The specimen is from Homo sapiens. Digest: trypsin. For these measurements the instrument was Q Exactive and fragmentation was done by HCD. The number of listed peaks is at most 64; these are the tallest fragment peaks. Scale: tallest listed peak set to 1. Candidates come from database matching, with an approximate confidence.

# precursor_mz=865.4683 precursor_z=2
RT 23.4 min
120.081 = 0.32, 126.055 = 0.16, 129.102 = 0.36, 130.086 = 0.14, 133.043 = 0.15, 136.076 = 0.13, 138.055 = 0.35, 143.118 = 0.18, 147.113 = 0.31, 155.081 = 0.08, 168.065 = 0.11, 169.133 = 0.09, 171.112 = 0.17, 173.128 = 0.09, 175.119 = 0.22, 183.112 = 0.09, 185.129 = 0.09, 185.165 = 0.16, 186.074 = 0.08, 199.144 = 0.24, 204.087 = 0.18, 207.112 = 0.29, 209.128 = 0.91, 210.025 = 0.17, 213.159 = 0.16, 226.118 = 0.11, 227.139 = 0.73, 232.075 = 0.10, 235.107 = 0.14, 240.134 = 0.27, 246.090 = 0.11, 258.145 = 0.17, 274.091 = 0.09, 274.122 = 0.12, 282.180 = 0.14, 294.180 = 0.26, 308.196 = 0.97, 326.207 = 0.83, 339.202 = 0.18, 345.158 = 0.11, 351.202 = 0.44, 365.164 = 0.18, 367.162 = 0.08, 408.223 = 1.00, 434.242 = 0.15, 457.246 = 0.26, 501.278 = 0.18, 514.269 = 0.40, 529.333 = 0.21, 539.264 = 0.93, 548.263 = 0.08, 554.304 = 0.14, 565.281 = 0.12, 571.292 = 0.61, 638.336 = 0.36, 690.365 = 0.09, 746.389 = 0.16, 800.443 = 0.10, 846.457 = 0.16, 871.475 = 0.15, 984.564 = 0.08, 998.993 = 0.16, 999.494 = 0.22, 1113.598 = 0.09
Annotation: 175.12: y1 +R | 501.28: y4 +PQT | 800.44: y7 +NGK | 871.48: y8 +A | 984.56: y9 +L | 1113.60: y10 +E | 213.16: b2 +LV | 185.17: a2 | 133.04: imm(C(cam))
Hits:
1. LVLC(+57.02)MELANGKPQTR, 90%
Modified residues: carbamidomethylation on C4; Precursor mass error: +11.9 ppm; Matched intensity: 8%; Bonds covered: 7 of 14; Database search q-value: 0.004; From protein: ADAMTS-like protein 2 (ADAMTSL2, Q86TH1); Organism: Homo sapiens; Residues the ladder does not order: L1-V2, L3-M5, N9-K11, P12-T14